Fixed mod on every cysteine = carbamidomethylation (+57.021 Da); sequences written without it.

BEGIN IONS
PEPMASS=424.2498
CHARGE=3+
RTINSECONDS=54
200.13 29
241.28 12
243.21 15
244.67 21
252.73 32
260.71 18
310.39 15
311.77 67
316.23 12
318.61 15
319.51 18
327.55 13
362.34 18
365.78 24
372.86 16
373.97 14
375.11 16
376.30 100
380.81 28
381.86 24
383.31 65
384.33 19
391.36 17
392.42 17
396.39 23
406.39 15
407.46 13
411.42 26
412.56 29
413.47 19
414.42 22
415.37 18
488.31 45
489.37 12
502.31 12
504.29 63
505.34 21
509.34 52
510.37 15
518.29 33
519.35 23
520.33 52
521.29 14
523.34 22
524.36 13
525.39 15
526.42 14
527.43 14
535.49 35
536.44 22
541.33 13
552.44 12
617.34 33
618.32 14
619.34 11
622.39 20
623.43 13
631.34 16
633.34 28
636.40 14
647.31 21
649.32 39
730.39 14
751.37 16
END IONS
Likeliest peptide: AKPVLLEP[+15.9949]IM[+15.9949]K (prob. 90%)
PTMs: oxidation on P8 and oxidation on M10
Molecular formula: C58H103N13O16S
Calculated monoisotopic mass: 1269.7366 Da
Explained intensity: 27%
Bond coverage: 4 of 10
Matched peaks:
y4	520.33
y5	649.32
b2	200.13
b5	509.34
b6	622.39
b6^2	311.77
b7	751.37
b7^2	376.30
y4-H2O	502.31
b5+i	510.37
y4+i	521.29

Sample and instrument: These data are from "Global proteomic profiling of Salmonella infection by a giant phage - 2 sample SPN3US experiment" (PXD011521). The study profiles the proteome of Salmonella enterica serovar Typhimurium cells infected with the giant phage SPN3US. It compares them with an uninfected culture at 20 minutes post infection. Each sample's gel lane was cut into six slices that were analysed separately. Proteins were proteolysed with trypsin. Instrument: LTQ Orbitrap Velos. Fragment masses are of low resolution, good to about 0.5 m/z.